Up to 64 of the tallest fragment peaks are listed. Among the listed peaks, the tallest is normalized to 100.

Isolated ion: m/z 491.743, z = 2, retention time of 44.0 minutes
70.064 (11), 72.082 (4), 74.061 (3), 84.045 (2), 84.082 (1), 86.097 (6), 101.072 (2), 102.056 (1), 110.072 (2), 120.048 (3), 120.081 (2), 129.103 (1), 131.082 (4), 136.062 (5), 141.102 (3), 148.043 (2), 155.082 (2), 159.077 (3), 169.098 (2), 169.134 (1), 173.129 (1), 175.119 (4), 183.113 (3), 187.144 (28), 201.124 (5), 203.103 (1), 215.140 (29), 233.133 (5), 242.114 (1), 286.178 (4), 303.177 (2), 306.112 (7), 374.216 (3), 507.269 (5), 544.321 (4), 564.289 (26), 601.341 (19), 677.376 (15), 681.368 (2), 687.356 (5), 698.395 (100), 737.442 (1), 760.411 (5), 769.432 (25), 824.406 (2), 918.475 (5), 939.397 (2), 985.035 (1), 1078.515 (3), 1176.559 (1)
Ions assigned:
* 175.119 = y1
* 303.177 = y3
* 507.269 = y5
* 564.289 = y6
* 677.376 = y7
* 824.406 = y8
* 159.077 = b2
* 306.112 = b3
* 760.411 = y8-CH4SO
* 242.114 = b3-CH4SO
* 131.082 = a2
* 86.097 = immonium L/I
* 120.081 = immonium F
Sequence: SAM(ox)IGGFAGR
Match confidence: 99%
Other candidates: none
PTMs: oxidation on M3; Molecular formula: C41H67N13O13S; Source protein: Myelin expression factor 2 (MYEF2, Q9P2K5); Residues: 437-446; Protein's organism: Homo sapiens; Measured neutral mass: 981.471 Da

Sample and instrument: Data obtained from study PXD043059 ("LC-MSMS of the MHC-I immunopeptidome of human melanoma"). In terms of species, the sample is from Homo sapiens. Experimental condition: extract: MHC class I immunoprecipitated peptides. No protease digestion was performed before the peptides were measured. The experiment used orbitrap as its mass spectrometer.